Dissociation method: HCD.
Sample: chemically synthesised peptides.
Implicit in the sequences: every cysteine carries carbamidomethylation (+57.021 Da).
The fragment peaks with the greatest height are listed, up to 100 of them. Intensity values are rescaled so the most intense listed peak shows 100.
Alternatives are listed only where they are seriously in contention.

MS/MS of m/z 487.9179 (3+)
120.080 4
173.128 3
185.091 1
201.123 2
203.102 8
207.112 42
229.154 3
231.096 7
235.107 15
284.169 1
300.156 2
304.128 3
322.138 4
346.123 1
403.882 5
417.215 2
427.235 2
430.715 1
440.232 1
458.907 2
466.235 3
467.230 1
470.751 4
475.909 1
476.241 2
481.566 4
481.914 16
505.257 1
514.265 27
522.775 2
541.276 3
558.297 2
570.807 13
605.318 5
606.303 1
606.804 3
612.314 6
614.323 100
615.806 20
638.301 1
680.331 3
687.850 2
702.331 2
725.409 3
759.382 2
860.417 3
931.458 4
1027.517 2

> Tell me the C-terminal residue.
Arginine, written R.

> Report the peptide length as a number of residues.
Residues: 13.

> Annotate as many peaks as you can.
614.32 is y11^2+; 207.11 is a2; 514.27 is y9^2+; 481.91 is p-H2O^3+; 235.11 is b2; 570.81 is y10^2+; 612.31 is y5; 605.32 is y11-H2O^2+; 470.75 is y8^2+; 120.08 is imm(F); 322.14 is b3; 173.13 is SI-CO internal; 304.13 is b3-H2O; 541.28 is y4; 725.41 is y6; 687.85 is y12^2+; 417.22 is b4-H2O; 201.12 is SI internal; 458.91 is y12^3+; 1027.52 is y9; 427.24 is y7^2+; 440.23 is y3; 505.26 is y9-H2O^2+

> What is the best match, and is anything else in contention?
SFSISSQLATHQR, 99%